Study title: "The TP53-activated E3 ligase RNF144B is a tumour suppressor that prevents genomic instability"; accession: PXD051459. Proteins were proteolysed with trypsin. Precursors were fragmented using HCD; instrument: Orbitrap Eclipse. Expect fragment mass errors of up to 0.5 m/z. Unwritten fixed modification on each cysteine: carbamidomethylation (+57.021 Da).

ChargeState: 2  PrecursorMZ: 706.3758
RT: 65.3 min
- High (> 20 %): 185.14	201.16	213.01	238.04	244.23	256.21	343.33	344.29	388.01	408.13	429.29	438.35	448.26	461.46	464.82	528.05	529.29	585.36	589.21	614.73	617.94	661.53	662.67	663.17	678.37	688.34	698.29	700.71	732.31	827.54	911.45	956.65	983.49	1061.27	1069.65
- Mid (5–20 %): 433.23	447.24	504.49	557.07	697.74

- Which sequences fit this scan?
  SPASIEELRPLEA
Reliability: 0.99

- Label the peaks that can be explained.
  {"y8": 956.65, "y9": 1069.65, "b2": 185.14, "b4": 343.33, "b3": 256.21, "y2-H2O": 201.16, "y7": 827.54, "y5 or b6": 585.36, "b9": 983.49, "y12^2": 663.17, "b5-H2O": 438.35, "y4": 429.29, "parent-H2O^2": 697.74}